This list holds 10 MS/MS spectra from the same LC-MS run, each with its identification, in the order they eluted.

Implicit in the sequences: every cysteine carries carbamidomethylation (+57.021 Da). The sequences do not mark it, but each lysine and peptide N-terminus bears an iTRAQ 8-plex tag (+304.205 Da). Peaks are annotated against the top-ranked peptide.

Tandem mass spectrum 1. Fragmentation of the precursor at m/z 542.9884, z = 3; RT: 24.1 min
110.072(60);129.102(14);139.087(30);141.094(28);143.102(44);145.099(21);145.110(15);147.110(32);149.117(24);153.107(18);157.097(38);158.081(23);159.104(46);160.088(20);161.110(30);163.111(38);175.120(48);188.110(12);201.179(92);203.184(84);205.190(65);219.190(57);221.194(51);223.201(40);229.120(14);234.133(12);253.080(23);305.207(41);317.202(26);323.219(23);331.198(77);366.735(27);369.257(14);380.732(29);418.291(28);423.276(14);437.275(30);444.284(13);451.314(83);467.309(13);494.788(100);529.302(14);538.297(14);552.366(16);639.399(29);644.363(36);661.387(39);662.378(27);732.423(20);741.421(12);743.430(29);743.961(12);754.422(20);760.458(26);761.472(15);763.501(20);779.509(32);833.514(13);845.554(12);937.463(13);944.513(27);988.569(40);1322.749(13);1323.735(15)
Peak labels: 451.31 -> y1; 552.37 -> y2; 639.40 -> y3; 754.42 -> y4; 661.39 -> b3; 331.20 -> b3(2+); 760.46 -> b4; 380.73 -> b4(2+); 437.28 -> b5(2+); 988.57 -> b6; 494.79 -> b6(2+); 538.30 -> b7(2+); 644.36 -> b3-NH3; 743.43 -> b4-NH3; 529.30 -> b7-H2O(2+)
ID: RAEVLDSTK
How sure: confident, 99%
Modified residues: only the fixed ones
Precursor mass error: -7.9 ppm

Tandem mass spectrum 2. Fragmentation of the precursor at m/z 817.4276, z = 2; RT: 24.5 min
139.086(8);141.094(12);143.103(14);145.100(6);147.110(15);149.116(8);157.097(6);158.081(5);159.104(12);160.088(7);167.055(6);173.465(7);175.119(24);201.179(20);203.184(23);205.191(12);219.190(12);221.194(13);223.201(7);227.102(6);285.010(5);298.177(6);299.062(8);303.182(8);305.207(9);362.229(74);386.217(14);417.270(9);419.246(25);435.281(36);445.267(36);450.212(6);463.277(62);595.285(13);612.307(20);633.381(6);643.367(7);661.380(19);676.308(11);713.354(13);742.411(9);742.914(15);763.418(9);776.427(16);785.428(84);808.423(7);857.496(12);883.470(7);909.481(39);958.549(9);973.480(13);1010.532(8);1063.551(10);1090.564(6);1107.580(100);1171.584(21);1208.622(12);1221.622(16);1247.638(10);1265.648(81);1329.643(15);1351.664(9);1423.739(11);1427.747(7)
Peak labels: 175.12 -> y1; 303.18 -> y2; 450.21 -> y3; 676.31 -> y5; 973.48 -> y8; 1171.58 -> y10; 362.23 -> b1; 463.28 -> b2; 661.38 -> b4; 857.50 -> b6; 958.55 -> b7; 386.22 -> y3-CH4SO; 612.31 -> y5-CH4SO; 713.35 -> y6-CH4SO; 909.48 -> y8-CH4SO; 1107.58 -> y10-CH4SO; 1208.62 -> y11-CH4SO; 445.27 -> b2-H2O; 643.37 -> b4-H2O; 435.28 -> a2; 785.43 -> prec-CH4SO(2+); 808.42 -> prec-H2O(2+); 298.18 -> internal TPV
ID: GTPTPVTPEM[Oxidation]QR
How sure: confident, 99%
Modified residues: oxidation on M10
Precursor mass error: -2.5 ppm

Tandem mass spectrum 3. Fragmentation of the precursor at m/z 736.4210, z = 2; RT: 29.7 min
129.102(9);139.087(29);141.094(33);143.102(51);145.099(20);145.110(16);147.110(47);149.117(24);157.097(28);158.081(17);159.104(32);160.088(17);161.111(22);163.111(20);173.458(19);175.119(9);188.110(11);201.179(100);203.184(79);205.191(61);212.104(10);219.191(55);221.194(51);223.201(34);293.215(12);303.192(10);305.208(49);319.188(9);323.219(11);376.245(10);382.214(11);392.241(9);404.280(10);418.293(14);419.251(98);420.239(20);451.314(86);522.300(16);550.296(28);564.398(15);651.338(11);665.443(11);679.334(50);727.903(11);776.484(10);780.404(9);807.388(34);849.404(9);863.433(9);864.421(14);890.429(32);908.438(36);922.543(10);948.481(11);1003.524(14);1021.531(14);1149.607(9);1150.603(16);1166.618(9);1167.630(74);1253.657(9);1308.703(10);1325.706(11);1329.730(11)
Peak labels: 451.31 -> y1; 564.40 -> y2; 665.44 -> y3; 922.54 -> y5; 419.25 -> b1; 550.30 -> b2; 679.33 -> b3; 807.39 -> b4; 908.44 -> b5; 1021.53 -> b6; 890.43 -> b5-H2O; 522.30 -> a2; 651.34 -> a3; 727.90 -> prec-NH3(2+); 305.21 -> intact tag
ID: NMEQTIK
How sure: confident, 99%
Modified residues: only the fixed ones
Precursor mass error: -3.5 ppm

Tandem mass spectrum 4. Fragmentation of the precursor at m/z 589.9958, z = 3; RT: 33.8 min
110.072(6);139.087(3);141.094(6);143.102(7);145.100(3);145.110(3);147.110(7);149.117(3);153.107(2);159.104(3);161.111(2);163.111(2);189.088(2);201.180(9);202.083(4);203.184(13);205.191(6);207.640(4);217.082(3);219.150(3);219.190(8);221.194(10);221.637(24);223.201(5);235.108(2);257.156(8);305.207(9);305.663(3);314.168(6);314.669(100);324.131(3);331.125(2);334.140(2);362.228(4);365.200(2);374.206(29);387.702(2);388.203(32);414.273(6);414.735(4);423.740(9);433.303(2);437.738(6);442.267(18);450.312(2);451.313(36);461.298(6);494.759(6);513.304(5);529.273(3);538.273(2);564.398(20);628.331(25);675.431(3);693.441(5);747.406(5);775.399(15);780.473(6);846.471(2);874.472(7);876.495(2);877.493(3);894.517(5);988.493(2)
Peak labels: 451.31 -> y1; 564.40 -> y2; 693.44 -> y3; 780.47 -> y4; 894.52 -> y5; 442.27 -> b1; 221.64 -> b1(2+); 513.30 -> b2; 257.16 -> b2(2+); 628.33 -> b3; 314.67 -> b3(2+); 775.40 -> b4; 388.20 -> b4(2+); 874.47 -> b5; 437.74 -> b5(2+); 494.76 -> b6(2+); 538.27 -> b7(2+); 433.30 -> y1-H2O; 675.43 -> y3-H2O; 876.50 -> y5-H2O; 877.49 -> y5-NH3; 305.66 -> b3-H2O(2+); 529.27 -> b7-H2O(2+); 414.27 -> a1; 747.41 -> a4; 846.47 -> a5; 202.08 -> internal NS; 217.08 -> internal SE; 331.13 -> internal NSE; 334.14 -> internal ADF; 110.07 -> immonium H
ID: HADFVNSELK
How sure: confident, 99%
Modified residues: only the fixed ones
Precursor mass error: -6.8 ppm

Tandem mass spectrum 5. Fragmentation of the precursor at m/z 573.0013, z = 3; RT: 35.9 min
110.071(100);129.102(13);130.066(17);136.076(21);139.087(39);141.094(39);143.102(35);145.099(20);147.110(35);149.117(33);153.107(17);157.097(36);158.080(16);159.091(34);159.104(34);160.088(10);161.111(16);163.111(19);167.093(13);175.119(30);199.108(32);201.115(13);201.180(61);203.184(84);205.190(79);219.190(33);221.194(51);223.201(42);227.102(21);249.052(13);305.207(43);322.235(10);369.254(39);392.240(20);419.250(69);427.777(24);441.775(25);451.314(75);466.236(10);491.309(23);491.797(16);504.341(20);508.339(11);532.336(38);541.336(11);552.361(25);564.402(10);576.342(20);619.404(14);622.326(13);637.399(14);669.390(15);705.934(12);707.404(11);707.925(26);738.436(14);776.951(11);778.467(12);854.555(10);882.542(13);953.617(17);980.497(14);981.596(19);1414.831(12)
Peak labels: 175.12 -> y1; 466.24 -> y4; 622.33 -> y6; 980.50 -> y9; 369.25 -> b1(2+); 491.80 -> b3(2+); 136.08 -> immonium Y; 305.21 -> intact tag
ID: KMNLGVGAYR
How sure: probable, 90%
Modified residues: only the fixed ones
Precursor mass error: -8.5 ppm

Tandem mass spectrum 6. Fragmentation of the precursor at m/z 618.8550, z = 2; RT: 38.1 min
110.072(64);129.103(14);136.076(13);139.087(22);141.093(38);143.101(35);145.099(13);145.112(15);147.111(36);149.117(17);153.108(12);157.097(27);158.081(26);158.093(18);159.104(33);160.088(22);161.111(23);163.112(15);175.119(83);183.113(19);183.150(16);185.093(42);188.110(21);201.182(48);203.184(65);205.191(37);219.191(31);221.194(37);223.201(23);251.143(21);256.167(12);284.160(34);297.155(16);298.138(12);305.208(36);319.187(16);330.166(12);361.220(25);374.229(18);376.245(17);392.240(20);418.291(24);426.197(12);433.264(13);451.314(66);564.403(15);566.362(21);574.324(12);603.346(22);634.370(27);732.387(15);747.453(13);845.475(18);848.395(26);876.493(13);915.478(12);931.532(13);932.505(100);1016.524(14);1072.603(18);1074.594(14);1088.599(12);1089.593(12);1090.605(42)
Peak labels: 175.12 -> y1; 361.22 -> y3; 603.35 -> y5; 732.39 -> y6; 845.48 -> y7; 392.24 -> b1; 634.37 -> b3; 747.45 -> b4; 876.49 -> b5; 158.09 -> y1-NH3
ID: SIELESVR
How sure: confident, 99%
Modified residues: only the fixed ones
Precursor mass error: -6.0 ppm

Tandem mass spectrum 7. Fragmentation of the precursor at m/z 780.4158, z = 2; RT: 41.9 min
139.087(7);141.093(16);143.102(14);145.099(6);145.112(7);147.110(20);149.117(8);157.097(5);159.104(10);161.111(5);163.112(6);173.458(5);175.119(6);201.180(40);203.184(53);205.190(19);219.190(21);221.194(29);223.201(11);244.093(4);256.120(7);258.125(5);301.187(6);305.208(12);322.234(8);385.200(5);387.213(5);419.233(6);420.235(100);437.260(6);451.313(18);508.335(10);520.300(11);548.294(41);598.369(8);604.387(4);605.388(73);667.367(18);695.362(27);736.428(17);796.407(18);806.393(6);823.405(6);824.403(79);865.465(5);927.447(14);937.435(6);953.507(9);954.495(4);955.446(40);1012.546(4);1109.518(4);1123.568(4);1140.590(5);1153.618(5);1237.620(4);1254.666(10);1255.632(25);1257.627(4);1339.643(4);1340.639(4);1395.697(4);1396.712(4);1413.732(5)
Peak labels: 451.31 -> y1; 508.34 -> y2; 605.39 -> y3; 736.43 -> y4; 865.47 -> y5; 1012.55 -> y6; 1140.59 -> y7; 420.24 -> b1; 548.29 -> b2; 695.36 -> b3; 824.40 -> b4; 955.45 -> b5; 1109.52 -> b7; 1123.57 -> y7-NH3; 806.39 -> b4-H2O; 937.44 -> b5-H2O; 520.30 -> a2; 667.37 -> a3; 796.41 -> a4; 927.45 -> a5; 305.21 -> intact tag
ID: DQFEMPGK
How sure: confident, 99%
Modified residues: only the fixed ones
Precursor mass error: -6.7 ppm

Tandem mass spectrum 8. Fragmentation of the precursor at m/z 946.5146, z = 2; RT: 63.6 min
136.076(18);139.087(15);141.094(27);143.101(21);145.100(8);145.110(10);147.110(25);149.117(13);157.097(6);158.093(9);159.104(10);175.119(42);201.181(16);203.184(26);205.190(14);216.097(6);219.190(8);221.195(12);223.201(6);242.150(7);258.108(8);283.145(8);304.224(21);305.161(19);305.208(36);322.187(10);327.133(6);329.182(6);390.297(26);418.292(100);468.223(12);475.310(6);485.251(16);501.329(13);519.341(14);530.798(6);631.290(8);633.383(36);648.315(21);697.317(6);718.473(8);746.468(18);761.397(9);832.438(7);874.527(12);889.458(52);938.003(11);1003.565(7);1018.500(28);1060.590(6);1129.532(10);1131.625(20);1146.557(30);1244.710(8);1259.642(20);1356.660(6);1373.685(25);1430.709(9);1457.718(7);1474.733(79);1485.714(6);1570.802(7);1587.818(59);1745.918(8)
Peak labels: 175.12 -> y1; 322.19 -> y2; 485.25 -> y3; 648.32 -> y4; 761.40 -> y5; 832.44 -> y6; 889.46 -> y7; 1018.50 -> y8; 1146.56 -> y9; 1259.64 -> y10; 1373.69 -> y11; 1474.73 -> y12; 418.29 -> b1; 519.34 -> b2; 633.38 -> b3; 746.47 -> b4; 874.53 -> b5; 1003.57 -> b6; 1060.59 -> b7; 1131.63 -> b8; 1244.71 -> b9; 158.09 -> y1-NH3; 305.16 -> y2-NH3; 468.22 -> y3-NH3; 631.29 -> y4-NH3; 1129.53 -> y9-NH3; 1356.66 -> y11-NH3; 1457.72 -> y12-NH3; 501.33 -> b2-H2O; 390.30 -> a1; 718.47 -> a4; 938.00 -> prec-NH3(2+); 216.10 -> internal TN; 242.15 -> internal LQ; 258.11 -> internal QE; 327.13 -> internal YY; 329.18 -> internal TNL; 136.08 -> immonium Y
ID: ITNLQEGAIYYFR
How sure: confident, 99%
Modified residues: only the fixed ones
Precursor mass error: -0.0 ppm

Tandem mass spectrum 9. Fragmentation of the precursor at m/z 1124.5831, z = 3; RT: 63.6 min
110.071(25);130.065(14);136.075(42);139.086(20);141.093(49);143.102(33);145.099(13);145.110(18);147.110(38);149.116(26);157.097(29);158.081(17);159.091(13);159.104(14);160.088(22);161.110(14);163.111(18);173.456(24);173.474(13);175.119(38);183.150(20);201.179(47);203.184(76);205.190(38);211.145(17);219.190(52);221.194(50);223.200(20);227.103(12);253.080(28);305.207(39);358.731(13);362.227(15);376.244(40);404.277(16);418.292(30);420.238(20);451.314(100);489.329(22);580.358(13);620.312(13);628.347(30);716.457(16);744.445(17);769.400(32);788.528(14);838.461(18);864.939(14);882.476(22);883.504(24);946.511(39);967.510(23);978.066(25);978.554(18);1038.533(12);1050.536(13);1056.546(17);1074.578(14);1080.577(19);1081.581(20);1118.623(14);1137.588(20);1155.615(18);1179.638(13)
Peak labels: 451.31 -> y1; 838.46 -> y5; 967.51 -> y6; 1080.58 -> y7; 1179.64 -> y8; 769.40 -> b4; 882.48 -> b5; 1056.55 -> b7; 1155.62 -> b8; 1038.53 -> b7-H2O; 1137.59 -> b8-H2O; 136.08 -> immonium Y; 1081.58 -> y7+i
ID: STFEISSVQASDEGTYSVVIENSEGK
How sure: probable, 90%
Modified residues: only the fixed ones
Precursor mass error: +11.8 ppm

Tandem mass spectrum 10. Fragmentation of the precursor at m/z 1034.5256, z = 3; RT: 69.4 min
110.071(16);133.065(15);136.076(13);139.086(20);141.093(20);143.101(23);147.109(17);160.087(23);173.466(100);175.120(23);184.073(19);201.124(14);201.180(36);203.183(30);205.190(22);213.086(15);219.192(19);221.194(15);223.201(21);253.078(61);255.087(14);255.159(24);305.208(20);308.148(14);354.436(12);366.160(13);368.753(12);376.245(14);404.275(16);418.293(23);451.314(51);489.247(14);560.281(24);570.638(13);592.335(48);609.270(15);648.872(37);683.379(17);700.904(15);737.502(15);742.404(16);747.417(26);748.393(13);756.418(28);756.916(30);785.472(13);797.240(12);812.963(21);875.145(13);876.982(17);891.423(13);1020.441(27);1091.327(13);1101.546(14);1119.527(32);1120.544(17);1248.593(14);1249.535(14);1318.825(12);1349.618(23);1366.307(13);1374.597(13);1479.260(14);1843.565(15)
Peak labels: 175.12 -> y1; 1020.44 -> y8; 1119.53 -> y9; 1349.62 -> y11; 737.50 -> b1; 592.34 -> b5(2+); 648.87 -> b6(2+); 756.42 -> b8(2+); 812.96 -> b9(2+); 876.98 -> b10(2+); 683.38 -> b7-H2O(2+); 747.42 -> b8-H2O(2+); 756.92 -> b8(2+)+i
ID: KMEADLSQLQTEVEEAVQECR
How sure: probable, 90%
Modified residues: only the fixed ones
Precursor mass error: -2.6 ppm

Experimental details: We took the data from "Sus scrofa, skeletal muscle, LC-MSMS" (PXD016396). The sample analysed here came from Sus scrofa domesticus. The sample: run type: fraction series; strain: Duroc x Landrace x Large White crossbred; material: longissimus dorsi skeletal muscle; multiplexed diets: control (1.31% lysine), lysine deficiency (0.83% lysine), lysine rescue, pooled reference; fraction: 10. Proteins were proteolysed with trypsin. Setup: Orbitrap Fusion, HCD.